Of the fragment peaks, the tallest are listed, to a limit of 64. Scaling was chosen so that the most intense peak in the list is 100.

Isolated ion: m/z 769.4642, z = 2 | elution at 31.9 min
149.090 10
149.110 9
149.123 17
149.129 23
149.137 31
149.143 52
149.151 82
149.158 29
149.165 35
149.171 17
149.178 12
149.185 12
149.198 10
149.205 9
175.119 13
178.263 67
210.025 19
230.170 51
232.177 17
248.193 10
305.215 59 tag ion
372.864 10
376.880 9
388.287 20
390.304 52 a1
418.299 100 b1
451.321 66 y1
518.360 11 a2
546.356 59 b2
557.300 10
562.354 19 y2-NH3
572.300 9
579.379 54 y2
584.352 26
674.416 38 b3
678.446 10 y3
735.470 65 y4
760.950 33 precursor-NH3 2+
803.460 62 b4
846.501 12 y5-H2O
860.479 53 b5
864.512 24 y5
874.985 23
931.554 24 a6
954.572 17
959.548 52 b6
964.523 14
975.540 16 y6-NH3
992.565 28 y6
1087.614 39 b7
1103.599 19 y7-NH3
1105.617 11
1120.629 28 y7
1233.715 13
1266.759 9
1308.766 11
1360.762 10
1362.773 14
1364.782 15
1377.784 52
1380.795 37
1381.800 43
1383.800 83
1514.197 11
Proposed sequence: [TMTpro]-LQQEGVQK[TMTpro]
Match confidence: 99%
Elemental formula: C55[13C]14H118N14[15N]4O20 | Calculated monoisotopic mass: 1536.9121 Da | Precursor error: +1.1 ppm | Intensity explained: 49% | Bond coverage: 7 of 7 | From protein: Kinectin (Ktn1, Q61595) | Protein positions: 472-479 | Protein's organism: Mus musculus | Observed mass: 1536.914 Da | Residues the ladder does not order: none

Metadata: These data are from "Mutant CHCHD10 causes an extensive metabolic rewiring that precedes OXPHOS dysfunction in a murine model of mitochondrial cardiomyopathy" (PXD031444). The sample is from Mus musculus. Experimental condition: material: heart. The proteins underwent trypsin digestion. For these measurements the instrument was Orbitrap Fusion Lumos and fragmentation was done by HCD.